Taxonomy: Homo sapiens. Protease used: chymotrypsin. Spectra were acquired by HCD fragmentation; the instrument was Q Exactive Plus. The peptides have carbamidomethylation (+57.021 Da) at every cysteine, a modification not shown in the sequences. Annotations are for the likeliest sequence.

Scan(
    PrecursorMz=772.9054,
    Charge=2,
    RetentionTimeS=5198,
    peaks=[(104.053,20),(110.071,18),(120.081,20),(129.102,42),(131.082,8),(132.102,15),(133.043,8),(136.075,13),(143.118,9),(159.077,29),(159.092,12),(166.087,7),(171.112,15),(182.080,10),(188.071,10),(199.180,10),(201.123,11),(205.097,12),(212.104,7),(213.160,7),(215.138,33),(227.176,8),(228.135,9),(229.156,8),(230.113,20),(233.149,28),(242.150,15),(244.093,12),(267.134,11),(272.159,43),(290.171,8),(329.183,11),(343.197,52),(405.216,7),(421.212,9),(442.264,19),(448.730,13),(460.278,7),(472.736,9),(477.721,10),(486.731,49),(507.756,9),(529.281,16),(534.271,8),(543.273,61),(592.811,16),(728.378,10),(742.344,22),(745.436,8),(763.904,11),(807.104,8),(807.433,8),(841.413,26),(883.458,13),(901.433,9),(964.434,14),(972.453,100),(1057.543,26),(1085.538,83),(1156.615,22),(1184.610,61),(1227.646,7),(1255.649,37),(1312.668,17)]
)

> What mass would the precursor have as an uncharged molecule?
Take the m/z, subtract 1.00728, multiply what remains by 2, and you get 1543.796 Da.

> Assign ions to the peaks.
m/z 132.10: y1 +L
m/z 233.15: y2 +T
m/z 290.17: y3 +G
m/z 460.28: y5 +VA
m/z 159.08: b2 +AS
m/z 742.34: b7
m/z 841.41: b8 +V
m/z 421.21: b8²⁺
m/z 972.45: b9 +M
m/z 486.73: b9²⁺
m/z 1085.54: b10 +I
m/z 543.27: b10²⁺
m/z 1184.61: b11 +V
m/z 592.81: b11²⁺
m/z 1255.65: b12 +A
m/z 1312.67: b13 +G
m/z 215.14: y2-H2O
m/z 272.16: y3-H2O
m/z 343.20: y4-H2O
m/z 442.26: y5-H2O
m/z 728.38: y14-H2O²⁺
m/z 477.72: b9-H2O²⁺
m/z 534.27: b10-H2O²⁺
m/z 131.08: a2
m/z 228.14: a3
m/z 1057.54: a10
m/z 1156.62: a11
m/z 1227.65: a12
m/z 763.90: precursor-H2O²⁺
m/z 143.12: int VA-CO
m/z 171.11: int VA
m/z 212.10: int AGT-H2O
m/z 213.16: int IV
m/z 230.11: int AGT
m/z 329.18: int VAGT
m/z 104.05: Imm-M

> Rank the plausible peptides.
  ASPRQSDVMIVAGTL (prob. 99%)

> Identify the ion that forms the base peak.
The ion at m/z 972.453 is b9, corresponding to the first 9 residues (ASPRQSDVM), charge 1+.